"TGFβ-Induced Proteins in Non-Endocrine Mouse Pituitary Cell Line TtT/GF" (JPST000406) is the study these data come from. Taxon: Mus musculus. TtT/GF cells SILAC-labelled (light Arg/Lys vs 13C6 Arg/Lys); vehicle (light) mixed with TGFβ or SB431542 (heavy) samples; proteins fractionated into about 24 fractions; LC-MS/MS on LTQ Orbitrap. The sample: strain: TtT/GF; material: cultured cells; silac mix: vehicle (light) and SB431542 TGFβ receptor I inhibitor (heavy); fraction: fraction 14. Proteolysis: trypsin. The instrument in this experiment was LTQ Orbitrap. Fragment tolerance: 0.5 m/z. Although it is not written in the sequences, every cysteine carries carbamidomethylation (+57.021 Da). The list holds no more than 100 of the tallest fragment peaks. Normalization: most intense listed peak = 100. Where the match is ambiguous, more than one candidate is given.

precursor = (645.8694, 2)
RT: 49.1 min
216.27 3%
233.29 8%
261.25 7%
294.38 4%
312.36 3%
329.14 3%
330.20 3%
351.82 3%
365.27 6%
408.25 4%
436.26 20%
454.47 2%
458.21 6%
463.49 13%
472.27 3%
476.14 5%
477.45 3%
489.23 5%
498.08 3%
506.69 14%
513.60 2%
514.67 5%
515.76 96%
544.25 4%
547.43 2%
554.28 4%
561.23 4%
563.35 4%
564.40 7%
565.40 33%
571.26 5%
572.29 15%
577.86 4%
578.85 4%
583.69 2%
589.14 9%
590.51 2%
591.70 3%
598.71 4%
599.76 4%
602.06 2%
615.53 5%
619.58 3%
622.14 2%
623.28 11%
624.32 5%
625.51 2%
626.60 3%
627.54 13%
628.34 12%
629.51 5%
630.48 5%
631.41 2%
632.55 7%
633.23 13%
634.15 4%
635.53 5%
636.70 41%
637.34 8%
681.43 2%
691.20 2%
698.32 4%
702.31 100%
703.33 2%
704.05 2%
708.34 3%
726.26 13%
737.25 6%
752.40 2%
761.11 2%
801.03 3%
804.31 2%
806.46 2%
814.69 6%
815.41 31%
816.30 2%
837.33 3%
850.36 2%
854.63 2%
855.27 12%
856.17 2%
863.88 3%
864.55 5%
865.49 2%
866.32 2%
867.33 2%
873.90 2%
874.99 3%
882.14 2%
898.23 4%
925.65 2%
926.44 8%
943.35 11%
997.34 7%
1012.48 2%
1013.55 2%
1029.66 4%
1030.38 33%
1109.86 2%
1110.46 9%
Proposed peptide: FLSQIHEAALR[+6.0201]
Match confidence: 99%
Competing matches: none
Modifications: a heavy SILAC label on R11
Chemical formula: C52[13C]6H93N17O16
Calculated mass: 1289.7187 Da
Matched intensity: 63%
Cleavages seen: 9 of 10
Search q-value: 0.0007
Protein: Myoferlin (Myof, Q69ZN7)
Position in protein: 716-726
Observed mass: 1289.724 Da
Order not shown by the fragments: F1-L2
Annotation: a2 = 233.29; y3 = 365.27; y4 = 436.26; b4-H2O = 458.21; b4 = 476.14; y9-H2O(2+) = 506.69; y9(2+) = 515.76; y5 = 565.40; b5-H2O = 571.26; y10(2+) or b5-NH3 = 572.29; b5 = 589.14; parent-H2O(2+) = 636.70; y6 = 702.31; y6 iso1 = 703.33; b6-H2O = 708.34; b6 = 726.26; y7 = 815.41; y7 iso1 = 816.30; b7-H2O = 837.33; b7 = 855.27; b7 iso1 = 856.17; b8 = 926.44; y8 = 943.35; b9 = 997.34; y9-H2O = 1012.48; y9 = 1030.38; b10 = 1110.46